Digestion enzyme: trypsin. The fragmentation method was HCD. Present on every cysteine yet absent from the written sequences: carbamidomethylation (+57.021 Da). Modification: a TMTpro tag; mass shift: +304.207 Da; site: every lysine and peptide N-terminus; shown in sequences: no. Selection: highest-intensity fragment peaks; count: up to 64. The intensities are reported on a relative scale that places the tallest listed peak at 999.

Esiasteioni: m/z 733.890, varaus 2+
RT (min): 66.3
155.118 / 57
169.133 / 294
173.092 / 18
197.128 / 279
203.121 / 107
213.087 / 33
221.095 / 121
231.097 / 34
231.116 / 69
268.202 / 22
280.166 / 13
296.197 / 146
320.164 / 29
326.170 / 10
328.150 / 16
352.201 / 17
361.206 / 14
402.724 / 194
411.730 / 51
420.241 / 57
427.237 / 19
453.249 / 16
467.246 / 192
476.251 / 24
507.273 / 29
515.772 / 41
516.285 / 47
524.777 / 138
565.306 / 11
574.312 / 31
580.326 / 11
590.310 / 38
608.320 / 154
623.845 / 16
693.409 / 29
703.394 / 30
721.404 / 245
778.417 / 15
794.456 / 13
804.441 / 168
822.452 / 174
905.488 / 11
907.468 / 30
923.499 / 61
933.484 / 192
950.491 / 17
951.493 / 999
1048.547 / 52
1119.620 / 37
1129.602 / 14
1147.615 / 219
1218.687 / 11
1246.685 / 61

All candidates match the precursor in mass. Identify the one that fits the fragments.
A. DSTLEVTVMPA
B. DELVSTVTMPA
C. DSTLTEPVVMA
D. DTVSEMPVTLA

Selected: C, DSTLTEPVVMA. How many b and y ions does each candidate match? 4 for A, 1 for B, 12 for C and 1 for D.

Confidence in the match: firm
Ions assigned: 169.133 int. PV-CO, 197.128 int. PV, 203.121 int. VM-CO, 213.087 int. TE-H2O, 221.095 y2+, 231.097 int. TE, 231.116 int. VM, 296.197 int. PVV, 320.164 y3+, 326.170 int. EPV, 328.150 int. TEP, 420.241 b1+, 427.237 int. PVVM, 507.273 b2+, 516.285 y5+, 580.326 a3+, 590.310 b3-H2O+, 608.320 b3+, 693.409 a4+, 703.394 b4-H2O+, 721.404 b4+, 794.456 a5+, 804.441 b5-H2O+, 822.452 b5+, 923.499 a6+, 933.484 b6-H2O+, 951.493 b6+, 1048.547 b7+, 1119.620 a8+, 1129.602 b8-H2O+, 1147.615 b8+, 1218.687 a9+, 1246.685 b9+